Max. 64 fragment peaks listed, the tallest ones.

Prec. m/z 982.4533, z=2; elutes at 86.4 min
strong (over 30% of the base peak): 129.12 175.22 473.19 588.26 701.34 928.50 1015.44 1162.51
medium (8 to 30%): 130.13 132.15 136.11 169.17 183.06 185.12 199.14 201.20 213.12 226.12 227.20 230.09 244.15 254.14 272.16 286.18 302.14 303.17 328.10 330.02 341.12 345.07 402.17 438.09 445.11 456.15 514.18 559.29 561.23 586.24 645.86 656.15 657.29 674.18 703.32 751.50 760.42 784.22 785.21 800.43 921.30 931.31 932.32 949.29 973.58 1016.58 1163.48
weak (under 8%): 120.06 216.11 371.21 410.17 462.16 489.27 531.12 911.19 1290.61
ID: C(pyrocam)WDNDKFSQVIDAVQR
Reliability: 75%
Close rivals: anything else [25%]
Fragment ions: 120.06 immonium F, 175.22 y1, 302.14 a2, 303.17 y2, 330.02 b2, 402.17 y3, 445.11 b3, 473.19 y4, 531.12 a4, 588.26 y5, 645.86 y11^2+, 656.15 b5-H2O, 674.18 b5, 701.34 y6, 703.32 y12^2+, 760.42 y13^2+, 784.22 b6-H2O, 785.21 b6-NH3, 800.43 y7, 911.19 y15^2+, 921.30 a7, 928.50 y8, 931.31 b7-H2O, 949.29 b7, 973.58 p-H2O^2+, 1015.44 y9, 1016.58 y9 isotope, 1162.51 y10, 1163.48 y10 isotope, 1290.61 y11

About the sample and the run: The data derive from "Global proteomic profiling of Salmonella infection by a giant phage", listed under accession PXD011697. The sample under study is from Salmonella phage SPN3US. Sample conditions: material: cells; medium: M9CA medium with glucose. Digested with trypsin. The experiment used Orbitrap Fusion Lumos as its mass spectrometer. Fragment tolerance: 0.5 m/z.